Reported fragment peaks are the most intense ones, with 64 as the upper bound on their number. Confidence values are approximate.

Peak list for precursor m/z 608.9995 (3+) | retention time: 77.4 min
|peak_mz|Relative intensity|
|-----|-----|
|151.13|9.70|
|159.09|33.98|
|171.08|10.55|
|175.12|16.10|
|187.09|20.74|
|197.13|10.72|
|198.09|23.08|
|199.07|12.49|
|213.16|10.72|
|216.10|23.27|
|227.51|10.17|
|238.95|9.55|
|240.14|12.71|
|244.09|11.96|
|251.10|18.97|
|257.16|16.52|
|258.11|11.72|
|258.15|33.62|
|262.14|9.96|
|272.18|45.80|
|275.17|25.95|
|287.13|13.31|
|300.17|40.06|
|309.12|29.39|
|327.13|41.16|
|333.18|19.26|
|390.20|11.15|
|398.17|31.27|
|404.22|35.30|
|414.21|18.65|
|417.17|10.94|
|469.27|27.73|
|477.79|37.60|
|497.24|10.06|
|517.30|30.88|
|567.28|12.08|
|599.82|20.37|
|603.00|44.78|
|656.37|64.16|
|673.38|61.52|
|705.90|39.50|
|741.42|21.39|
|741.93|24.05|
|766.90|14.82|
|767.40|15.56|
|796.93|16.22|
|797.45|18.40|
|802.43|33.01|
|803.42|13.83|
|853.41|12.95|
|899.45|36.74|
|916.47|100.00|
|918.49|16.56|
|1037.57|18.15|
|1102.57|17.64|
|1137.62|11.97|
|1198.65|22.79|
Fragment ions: 198.09 -> b2-18 | 199.07 -> b2-17 | 213.16 -> internal-VI | 216.10 -> b2 | 257.16 -> y2-18 | 258.15 -> y2-17 | 275.17 -> y2 | 287.13 -> internal-SQA | 327.13 -> b3-17 | 398.17 -> b4-17 | 404.22 -> y3 | 469.27 -> y8-17^2 | 477.79 -> y8^2 | 497.24 -> b5-17 | 517.30 -> y4 | 599.82 -> y10^2 | 603.00 -> p-18^3 | 656.37 -> y11^2 | 705.90 -> y12^2 | 741.42 -> y13^2 | 766.90 -> b14-18^2 | 767.40 -> b14-17^2 | 796.93 -> y14-17^2 | 853.41 -> b8-18 | 1198.65 -> y10
Candidate: QSQAVIEDARLPLEQK, very strong, 99%
PTMs: none
Formula: C78H133N23O27
Explained intensity: 47%
Bonds covered: 9 of 15
Source protein: Ras GTPase-activating-like protein IQGAP2 (Iqgap2, Q3UQ44)
Taxon: Mus musculus

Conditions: The material is from Mus musculus. The digesting enzyme was trypsin. Acquisition: HCD on Orbitrap Exploris 480.